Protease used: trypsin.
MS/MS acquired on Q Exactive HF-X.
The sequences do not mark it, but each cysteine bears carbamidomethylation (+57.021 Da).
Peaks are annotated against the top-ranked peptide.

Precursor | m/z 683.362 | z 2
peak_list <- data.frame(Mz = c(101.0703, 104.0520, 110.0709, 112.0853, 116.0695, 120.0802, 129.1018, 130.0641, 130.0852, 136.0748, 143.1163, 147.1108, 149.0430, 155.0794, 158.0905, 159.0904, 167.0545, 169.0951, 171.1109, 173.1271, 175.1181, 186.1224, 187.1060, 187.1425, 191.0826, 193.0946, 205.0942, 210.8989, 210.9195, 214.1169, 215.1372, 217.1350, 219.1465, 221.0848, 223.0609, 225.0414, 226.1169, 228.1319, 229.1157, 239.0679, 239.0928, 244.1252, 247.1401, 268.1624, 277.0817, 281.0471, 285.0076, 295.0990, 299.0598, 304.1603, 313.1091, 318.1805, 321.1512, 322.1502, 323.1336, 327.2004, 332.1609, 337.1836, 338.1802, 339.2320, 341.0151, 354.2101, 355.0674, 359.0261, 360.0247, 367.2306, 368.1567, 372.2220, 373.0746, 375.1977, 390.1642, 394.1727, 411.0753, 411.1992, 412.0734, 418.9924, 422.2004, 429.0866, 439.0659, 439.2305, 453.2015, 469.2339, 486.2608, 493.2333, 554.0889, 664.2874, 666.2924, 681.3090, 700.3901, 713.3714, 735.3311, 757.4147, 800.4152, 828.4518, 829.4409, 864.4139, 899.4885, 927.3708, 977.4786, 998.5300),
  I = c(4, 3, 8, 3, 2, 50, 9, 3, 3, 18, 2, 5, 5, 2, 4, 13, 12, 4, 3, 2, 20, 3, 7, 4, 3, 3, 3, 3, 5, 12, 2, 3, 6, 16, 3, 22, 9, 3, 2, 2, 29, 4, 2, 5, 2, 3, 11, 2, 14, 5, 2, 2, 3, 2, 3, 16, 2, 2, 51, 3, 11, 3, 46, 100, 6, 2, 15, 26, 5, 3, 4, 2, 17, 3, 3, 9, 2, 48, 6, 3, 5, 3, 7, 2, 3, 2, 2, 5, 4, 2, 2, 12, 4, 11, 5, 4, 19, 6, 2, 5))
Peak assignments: 101.0703 [Imm-Q], 120.0802 [Imm-F], 129.1018 [y1-18], 130.0852 [y1-17], 136.0748 [Imm-Y], 147.1108 [y1], 193.0946 [a2], 304.1603 [int. GFV], 318.1805 [int. FVA], 354.2101 [y3-18], 368.1567 [b3], 372.2220 [y3], 375.1977 [int. GFVA], 469.2339 [y4-17], 486.2608 [y4], 700.3901 [y6], 757.4147 [y7], 828.4518 [y8], 899.4885 [y9], 977.4786 [b10-17]
Interpretation: YGFVAAGTLNPQK (99%)
Chemical formula: C63H96N16O18
Explained intensity: 23%
Bond coverage: 8 of 12
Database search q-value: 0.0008
Residues whose order the peaks leave open: Y1-F3, T8-L9, P11-Q12